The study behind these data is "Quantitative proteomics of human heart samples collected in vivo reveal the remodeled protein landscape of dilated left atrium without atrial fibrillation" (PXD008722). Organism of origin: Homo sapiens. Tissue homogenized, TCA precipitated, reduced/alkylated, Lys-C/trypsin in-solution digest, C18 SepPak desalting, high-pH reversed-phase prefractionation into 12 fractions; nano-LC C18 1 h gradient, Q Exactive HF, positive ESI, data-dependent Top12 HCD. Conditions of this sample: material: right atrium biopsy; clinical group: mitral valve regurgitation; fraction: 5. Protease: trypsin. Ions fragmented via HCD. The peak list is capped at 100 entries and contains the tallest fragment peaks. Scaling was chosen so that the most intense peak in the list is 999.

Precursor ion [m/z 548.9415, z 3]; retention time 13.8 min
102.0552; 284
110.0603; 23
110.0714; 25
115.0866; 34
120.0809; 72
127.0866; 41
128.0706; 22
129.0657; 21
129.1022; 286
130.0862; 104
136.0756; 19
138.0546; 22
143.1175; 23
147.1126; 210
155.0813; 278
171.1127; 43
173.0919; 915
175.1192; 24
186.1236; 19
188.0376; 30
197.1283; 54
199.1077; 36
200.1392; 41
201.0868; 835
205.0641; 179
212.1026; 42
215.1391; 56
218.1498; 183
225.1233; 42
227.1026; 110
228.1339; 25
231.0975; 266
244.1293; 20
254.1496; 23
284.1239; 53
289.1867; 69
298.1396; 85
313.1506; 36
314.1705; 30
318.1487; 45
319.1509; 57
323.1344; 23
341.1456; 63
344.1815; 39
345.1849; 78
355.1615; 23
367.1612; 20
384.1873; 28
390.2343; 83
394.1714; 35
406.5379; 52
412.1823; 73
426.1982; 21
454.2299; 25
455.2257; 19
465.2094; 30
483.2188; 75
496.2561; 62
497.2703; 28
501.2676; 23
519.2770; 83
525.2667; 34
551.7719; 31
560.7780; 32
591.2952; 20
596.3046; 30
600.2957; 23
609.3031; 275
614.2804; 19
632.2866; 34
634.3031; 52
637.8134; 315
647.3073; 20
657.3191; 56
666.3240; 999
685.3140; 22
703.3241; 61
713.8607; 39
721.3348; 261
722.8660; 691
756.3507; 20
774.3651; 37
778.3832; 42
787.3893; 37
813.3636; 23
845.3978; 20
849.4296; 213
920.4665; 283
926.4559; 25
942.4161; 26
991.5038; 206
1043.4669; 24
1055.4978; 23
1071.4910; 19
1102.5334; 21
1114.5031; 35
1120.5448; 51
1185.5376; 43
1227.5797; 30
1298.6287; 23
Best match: AQ(deam)LGGPEAAKSDETAAK, firm
Formula: C68H113N19O28 | Error: +1.5 ppm | Share of listed intensity explained: 81% | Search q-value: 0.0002 | Protein match: Heat shock protein beta-1 (HSPB1, P04792) | Position in protein: 189-205 | Order taken from the database: none
Explained peaks: y1+ 147.1126, y2+ 218.1498, y3+ 289.1867, y4+ 390.2343, y5+ 519.2770, y6+ 634.3031, y7+ 721.3348, y8+ 849.4296, y9+ 920.4665, y10+ 991.5038, y10++ 496.2561, y11+ 1120.5448, y11++ 560.7780, y12++ 609.3031, y13++ 637.8134, y14++ 666.3240, y15++ 722.8660, y16++ 787.3893, b2+ 201.0868, b3+ 314.1705, b6+ 525.2667, y1-H2O+ 129.1022, y1-NH3+ 130.0862, y2-H2O+ 200.1392, y5-H2O+ 501.2676, y7-H2O+ 703.3241, y11-H2O+ 1102.5334, y11-H2O++ 551.7719, y12-H2O++ 600.2957, y14-H2O++ 657.3191, y15-H2O++ 713.8607, b10-NH3++ 454.2299, a2+ 173.0919, a6+ 497.2703, int GP-CO 127.0866, int LG-CO 143.1175, int GP 155.0813, int LG 171.1127, int PE-CO 199.1077, int GGP 212.1026, int PE 227.1026, int LGG 228.1339, int ET 231.0975, int TAA 244.1293, int GPE 284.1239, int PEA 298.1396, int GGPE 341.1456, int GPEA 355.1615, imm. E 102.0552